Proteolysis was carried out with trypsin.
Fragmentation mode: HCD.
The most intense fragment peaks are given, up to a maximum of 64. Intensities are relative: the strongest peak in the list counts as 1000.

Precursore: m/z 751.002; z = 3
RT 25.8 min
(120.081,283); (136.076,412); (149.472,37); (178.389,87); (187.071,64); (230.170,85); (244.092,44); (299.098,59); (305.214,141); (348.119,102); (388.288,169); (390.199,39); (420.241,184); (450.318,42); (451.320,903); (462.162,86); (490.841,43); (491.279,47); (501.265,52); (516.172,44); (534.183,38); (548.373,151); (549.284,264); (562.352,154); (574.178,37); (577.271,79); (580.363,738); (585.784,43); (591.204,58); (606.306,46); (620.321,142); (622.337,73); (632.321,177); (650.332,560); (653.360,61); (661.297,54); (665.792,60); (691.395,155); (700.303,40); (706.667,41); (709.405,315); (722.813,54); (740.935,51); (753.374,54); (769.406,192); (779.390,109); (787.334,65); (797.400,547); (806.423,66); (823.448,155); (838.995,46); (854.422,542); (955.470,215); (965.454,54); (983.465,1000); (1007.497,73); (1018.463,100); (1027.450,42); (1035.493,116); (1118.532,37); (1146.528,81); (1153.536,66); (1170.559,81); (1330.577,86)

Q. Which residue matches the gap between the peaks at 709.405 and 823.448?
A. The residue matching the gap of 114.043 is asparagine (N), residue mass 114.043.

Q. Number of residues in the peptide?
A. The peptide has 13 residues.

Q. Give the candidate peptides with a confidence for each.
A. [+304.2071]-DETFGEYS[+79.9663]DNEEK[+304.2071]
Estimated probability: 0.99

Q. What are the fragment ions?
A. 120.081: Imm-F; 136.076: Imm-Y; 187.071: internal-GE; 244.092: internal-NE; 305.214: whole tag; 420.241: b1; 451.320: y1; 549.284: b2; 562.352: y2-H2O; 580.363: y2; 585.784: y7-H3PO4^2+; 622.337: a3; 632.321: b3-H2O; 650.332: b3; 691.395: y3-H2O; 709.405: y3; 769.406: a4; 779.390: b4-H2O; 797.400: b4; 806.423: y4-NH3; 823.448: y4; 854.422: b5; 955.470: a6; 965.454: b6-H2O; 983.465: b6; 1007.497: y6-H3PO4; 1118.532: a7; 1146.528: b7; 1170.559: y7-H3PO4; 1330.577: b9-H3PO4